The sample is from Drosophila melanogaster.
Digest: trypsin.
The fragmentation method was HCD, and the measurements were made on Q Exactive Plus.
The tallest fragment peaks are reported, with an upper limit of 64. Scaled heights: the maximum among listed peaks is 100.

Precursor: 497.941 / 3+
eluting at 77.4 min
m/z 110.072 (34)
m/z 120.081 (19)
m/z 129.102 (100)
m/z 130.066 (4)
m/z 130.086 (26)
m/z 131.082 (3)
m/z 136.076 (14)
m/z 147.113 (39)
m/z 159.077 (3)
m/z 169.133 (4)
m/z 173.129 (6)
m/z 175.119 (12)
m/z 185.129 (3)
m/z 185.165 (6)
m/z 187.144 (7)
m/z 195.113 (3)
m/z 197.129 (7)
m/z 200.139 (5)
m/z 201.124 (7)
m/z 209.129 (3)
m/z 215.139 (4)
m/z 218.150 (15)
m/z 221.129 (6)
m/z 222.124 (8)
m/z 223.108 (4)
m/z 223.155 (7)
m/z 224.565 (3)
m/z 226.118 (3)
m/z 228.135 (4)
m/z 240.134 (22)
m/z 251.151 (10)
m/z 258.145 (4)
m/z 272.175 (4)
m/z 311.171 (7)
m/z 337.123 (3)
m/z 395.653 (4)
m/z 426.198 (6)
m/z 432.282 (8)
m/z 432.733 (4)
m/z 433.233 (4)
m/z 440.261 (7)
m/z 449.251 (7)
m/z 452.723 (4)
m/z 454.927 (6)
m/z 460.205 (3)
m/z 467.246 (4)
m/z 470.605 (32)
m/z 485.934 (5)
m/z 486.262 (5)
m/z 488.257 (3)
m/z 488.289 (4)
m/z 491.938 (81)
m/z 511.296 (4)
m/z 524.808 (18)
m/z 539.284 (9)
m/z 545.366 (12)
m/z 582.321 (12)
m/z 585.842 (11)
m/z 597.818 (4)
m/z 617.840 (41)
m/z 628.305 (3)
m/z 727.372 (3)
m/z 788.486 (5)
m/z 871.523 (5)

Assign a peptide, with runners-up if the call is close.
#1 EKADIM(+15.99)DKLTIAK [high]

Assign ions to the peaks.
129.10 y(1)-H2O, 491.94 precursor-H2O^3, 617.84 y(11)^2, 147.11 y(1), 130.09 y(1)-NH3, 240.13 b(2)-H2O, 524.81 y(9)^2, 218.15 y(2), 582.32 y(10)^2, 545.37 y(5), 585.84 y(11)-CH4SO^2, 539.28 b(5)-H2O, 432.28 y(4), 201.12 y(2)-NH3, 197.13 int LT-H2O, 187.14 int LT-CO, 311.17 b(3)-H2O, 426.20 b(4)-H2O, 454.93 y(12)^3, 788.49 y(7), 871.52 y(8)-CH4SO, 200.14 y(2)-H2O, 215.14 int LT, 258.15 b(2), 185.13 int IA